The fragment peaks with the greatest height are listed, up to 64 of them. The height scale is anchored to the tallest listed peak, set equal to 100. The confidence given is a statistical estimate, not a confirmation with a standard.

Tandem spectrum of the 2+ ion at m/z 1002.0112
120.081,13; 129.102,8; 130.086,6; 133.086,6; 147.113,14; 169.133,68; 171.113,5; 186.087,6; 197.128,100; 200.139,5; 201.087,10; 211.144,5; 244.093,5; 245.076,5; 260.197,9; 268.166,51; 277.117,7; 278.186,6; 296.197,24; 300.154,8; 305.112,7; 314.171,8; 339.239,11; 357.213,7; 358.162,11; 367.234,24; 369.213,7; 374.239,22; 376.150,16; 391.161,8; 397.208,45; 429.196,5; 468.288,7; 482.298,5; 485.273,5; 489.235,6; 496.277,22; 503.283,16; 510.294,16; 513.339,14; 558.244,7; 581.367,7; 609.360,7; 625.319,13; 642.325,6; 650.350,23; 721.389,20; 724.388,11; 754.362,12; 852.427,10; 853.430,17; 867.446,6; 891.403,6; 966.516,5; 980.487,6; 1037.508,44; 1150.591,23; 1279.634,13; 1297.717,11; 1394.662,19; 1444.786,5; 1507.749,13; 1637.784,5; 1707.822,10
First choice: VPVAELDEIGQMAFENIK
Certainty: 0.99
PTMs: none | Calculated monoisotopic mass: 2002.0081 Da | Precursor mass error: -0.1 ppm | Matched intensity: 85% | Bond coverage: 16 of 17 | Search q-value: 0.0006
Fragment matches: 147.11 -> y(1), 260.20 -> y(2), 374.24 -> y(3), 503.28 -> y(4), 650.35 -> y(5), 721.39 -> y(6), 852.43 -> y(7), 980.49 -> y(8), 1037.51 -> y(9), 1150.59 -> y(10), 1279.63 -> y(11), 1394.66 -> y(12), 1507.75 -> y(13), 1707.82 -> y(15), 197.13 -> b(2), 296.20 -> b(3), 367.23 -> b(4), 496.28 -> b(5), 609.36 -> b(6), 724.39 -> b(7), 853.43 -> b(8), 966.52 -> b(9), 129.10 -> y(1)-H2O, 130.09 -> y(1)-NH3, 357.21 -> y(3)-NH3, 485.27 -> y(4)-H2O, 278.19 -> b(3)-H2O, 169.13 -> a(2), 339.24 -> a(4), 581.37 -> a(6), 171.11 -> internal VA, 186.09 -> internal GQ, 201.09 -> internal AE, 244.09 -> internal EN, 245.08 -> internal DE, 268.17 -> internal PVA, 277.12 -> internal FE, 300.15 -> internal VAE, 314.17 -> internal AEL, 358.16 -> internal ELD, 391.16 -> internal FEN, 397.21 -> internal PVAE, 429.20 -> internal AELD, 510.29 -> internal PVAEL, 625.32 -> internal PVAELD, 120.08 -> Imm-F

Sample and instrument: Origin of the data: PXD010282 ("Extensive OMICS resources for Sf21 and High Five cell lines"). Species listed for the study: Spodoptera frugiperda and Trichoplusia ni. The sample: strain: Sf21; material: cells; extract: tryptic peptides, high pH reversed-phase prefractionated; method: MaxQuant Andromeda peak list, HCD FTMS. The digestion used trypsin. These are deconvoluted peaks, so an ion of higher charge, the precursor included, can appear at its 1+ m/z.